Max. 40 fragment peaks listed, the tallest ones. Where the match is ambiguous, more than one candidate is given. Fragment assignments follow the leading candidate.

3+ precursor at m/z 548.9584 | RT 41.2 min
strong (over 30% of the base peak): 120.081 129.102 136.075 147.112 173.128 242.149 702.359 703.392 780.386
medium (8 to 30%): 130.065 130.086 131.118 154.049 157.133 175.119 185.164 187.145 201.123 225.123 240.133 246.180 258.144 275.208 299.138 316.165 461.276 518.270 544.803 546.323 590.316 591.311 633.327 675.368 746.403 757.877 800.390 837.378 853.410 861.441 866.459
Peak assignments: {"y1-H2O": 129.102, "y1-NH3": 130.086, "y1": 147.112, "b2-NH3": 225.123, "b2": 242.149, "y2": 275.208, "y10++": 544.803, "y5": 546.323, "y6": 675.368, "y12++": 702.359, "y7": 746.403, "y13-NH3++": 757.877, "b6": 800.390}
Call: LQWEKDVAEAAEKK, confident
Calculated mass: 1643.8519 Da | Intensity explained: 40% | Cleavages seen: 8 of 13 | Protein match: Eukaryotic translation initiation factor 3 subunit A (100116055, A0A7M7GFH7) | Protein positions: 804-817 | Taxon: Nasonia vitripennis | Neutral mass: 1643.853 Da | Residues the ladder does not order: L1-Q2, W3-E4, K5-D6, A10-E12

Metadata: This sample is of Nasonia vitripennis origin. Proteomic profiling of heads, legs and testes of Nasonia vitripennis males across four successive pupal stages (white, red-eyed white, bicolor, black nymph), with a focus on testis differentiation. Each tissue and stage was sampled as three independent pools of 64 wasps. Peptides were generated by digestion with trypsin. Acquisition instrument: Q Exactive HF.